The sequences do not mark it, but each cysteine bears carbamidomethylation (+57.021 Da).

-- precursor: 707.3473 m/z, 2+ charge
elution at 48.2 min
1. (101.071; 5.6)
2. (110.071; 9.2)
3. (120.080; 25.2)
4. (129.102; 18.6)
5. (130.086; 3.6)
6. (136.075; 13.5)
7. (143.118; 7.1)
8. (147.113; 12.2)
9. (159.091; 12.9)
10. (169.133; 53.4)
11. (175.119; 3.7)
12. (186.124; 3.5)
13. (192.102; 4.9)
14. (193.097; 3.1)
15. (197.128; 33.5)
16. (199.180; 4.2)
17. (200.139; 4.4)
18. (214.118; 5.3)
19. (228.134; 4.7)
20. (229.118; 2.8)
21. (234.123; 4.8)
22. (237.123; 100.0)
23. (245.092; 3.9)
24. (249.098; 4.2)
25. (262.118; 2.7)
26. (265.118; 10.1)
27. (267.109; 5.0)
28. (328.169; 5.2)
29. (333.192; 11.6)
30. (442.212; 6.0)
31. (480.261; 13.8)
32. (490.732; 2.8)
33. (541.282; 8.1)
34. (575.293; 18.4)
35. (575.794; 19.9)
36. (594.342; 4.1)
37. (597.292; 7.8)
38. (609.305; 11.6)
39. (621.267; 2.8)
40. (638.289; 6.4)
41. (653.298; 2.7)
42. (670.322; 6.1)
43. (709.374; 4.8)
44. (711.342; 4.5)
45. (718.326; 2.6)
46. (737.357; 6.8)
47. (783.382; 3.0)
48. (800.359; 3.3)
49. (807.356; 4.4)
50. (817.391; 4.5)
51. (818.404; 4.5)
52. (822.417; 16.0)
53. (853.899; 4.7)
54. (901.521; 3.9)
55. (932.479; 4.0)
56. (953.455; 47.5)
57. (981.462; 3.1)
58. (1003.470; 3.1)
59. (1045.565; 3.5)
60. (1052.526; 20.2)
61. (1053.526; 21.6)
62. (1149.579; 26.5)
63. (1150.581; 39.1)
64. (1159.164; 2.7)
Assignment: TYPVMNVEFWK
Confidence: high, 99%
Alternative assignments: none
PTMs: none
Elemental formula: C68H96N14O17S
Calculated monoisotopic mass: 1412.6799 Da
Precursor error: +0.1 ppm
Share of listed intensity explained: 73%
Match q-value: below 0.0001
Neutral mass: 1412.680 Da
Matched peaks: {"a2": 237.123, "int PV-CO": 169.133, "y7": 953.455, "int PV": 197.128, "y9": 1149.579, "imm(F)": 120.080, "y8 isotope": 1053.526, "y8": 1052.526, "y9 2+ isotope": 575.794, "y1-H2O": 129.102, "y9 2+": 575.293, "y6": 822.417, "y3": 480.261, "imm(Y)": 136.075, "imm(W)": 159.091, "y1": 147.113, "y2": 333.192, "y4": 609.305, "b2": 265.118, "int PVMNV": 541.282, "int PVMNVE": 670.322, "int PVMN": 442.212, "int NV": 214.118, "int PVM": 328.169, "y1-NH3": 130.086, "int NV-CO": 186.124, "int VE": 229.118}

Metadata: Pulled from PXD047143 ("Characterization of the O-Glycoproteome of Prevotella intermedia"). The sample analysed here came from Prevotella intermedia ATCC 25611 = DSM 20706. The proteins had been digested by trypsin. Instrument = Orbitrap Fusion Lumos.